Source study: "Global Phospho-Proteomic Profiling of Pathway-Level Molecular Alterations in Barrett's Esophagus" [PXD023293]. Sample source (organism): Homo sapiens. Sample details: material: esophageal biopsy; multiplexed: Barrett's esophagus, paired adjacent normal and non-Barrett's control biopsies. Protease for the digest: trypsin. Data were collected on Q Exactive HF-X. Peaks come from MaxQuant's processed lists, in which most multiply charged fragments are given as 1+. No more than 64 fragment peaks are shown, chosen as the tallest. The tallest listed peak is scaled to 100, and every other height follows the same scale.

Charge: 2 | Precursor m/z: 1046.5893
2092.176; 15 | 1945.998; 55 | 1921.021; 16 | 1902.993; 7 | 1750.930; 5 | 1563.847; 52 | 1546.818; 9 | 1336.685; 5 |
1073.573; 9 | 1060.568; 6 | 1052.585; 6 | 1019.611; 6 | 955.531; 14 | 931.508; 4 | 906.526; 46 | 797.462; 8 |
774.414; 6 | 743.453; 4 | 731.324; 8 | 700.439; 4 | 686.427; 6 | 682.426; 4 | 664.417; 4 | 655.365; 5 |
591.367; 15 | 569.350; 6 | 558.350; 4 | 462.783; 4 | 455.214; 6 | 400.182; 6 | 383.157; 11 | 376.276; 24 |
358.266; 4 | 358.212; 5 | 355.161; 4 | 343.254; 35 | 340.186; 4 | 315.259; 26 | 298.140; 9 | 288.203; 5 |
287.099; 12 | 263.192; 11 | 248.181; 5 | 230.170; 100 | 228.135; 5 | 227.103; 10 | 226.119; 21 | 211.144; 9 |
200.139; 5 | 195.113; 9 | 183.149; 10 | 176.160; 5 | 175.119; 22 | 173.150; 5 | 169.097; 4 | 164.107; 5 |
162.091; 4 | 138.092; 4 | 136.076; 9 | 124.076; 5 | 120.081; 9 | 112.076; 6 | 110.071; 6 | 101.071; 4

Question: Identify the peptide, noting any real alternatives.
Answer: (tmt)-IPELDFEIPAFSQK(tmt)
Match probability: 0.99
Other possibilities: none close

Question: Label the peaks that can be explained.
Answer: 101.071: immonium Q, 120.081: immonium F, 230.170: cleaved tag, 315.259: a1, 340.186: int(PEL), 343.254: b1, 358.266: y1-H2O, 376.276: y1, 455.214: int(PELD), 569.350: b3, 591.367: y3, 731.324: int(PELDFE), 797.462: b5, 906.526: y6, 1019.611: y7, 1073.573: b7, 2092.176: prec

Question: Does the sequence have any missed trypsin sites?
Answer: The peptide contains none.

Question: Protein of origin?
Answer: Zinc finger protein ZPR1 (ZPR1, O75312), residues 127 to 140.

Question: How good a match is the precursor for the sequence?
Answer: Referenced to the computed m/z of 1046.5902, the error is -0.8 ppm.